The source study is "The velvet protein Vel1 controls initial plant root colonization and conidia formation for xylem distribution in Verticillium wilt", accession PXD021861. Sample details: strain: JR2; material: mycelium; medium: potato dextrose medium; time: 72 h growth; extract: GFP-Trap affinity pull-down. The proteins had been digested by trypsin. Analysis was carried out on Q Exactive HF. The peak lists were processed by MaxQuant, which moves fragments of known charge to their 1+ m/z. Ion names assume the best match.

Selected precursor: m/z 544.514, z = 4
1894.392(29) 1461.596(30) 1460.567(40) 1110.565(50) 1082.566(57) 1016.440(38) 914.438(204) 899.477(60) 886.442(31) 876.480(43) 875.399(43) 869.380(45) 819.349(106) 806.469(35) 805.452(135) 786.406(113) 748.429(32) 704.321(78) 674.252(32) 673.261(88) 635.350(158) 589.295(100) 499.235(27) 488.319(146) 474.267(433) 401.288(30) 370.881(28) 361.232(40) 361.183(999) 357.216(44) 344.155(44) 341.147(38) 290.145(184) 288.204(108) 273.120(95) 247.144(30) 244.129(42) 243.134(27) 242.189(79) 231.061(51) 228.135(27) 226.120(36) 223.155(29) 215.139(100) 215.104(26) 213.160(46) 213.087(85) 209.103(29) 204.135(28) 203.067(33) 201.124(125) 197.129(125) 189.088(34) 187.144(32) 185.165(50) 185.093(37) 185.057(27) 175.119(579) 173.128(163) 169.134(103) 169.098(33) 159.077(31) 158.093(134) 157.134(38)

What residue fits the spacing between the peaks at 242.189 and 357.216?
With a residue mass of 115.027, aspartate (D) matches the gap of 115.027.

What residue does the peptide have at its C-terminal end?
It is arginine (R).

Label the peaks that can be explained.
{"y1-NH3": 158.093, "int PV-CO": 169.134, "y1": 175.119, "int PV": 197.129, "int DD-CO": 203.067, "int AH": 209.103, "int VD": 215.104, "int DD": 231.061, "b2": 242.189, "int KD": 244.129, "int VF": 247.144, "y2-NH3": 273.120, "y2": 290.145, "y3-NH3": 344.155, "b3": 357.216, "y3": 361.183, "y4": 474.267, "y5": 589.295, "y6": 704.321, "y7": 819.349, "a8": 886.442, "b8": 914.438, "a10": 1082.566, "b10": 1110.565}

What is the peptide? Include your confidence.
  LKDEYGAHPVFVDDDLADR, 99%

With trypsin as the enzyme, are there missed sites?
Cleavage was missed after K2, for a total of 1.

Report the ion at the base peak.
m/z 361.183, ion y3, the last 3 residues (ADR), charge 1+.

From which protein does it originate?
Trehalose-6-phosphate synthase (BJF96_g4977, A0A366NMT1), residues 78 to 96.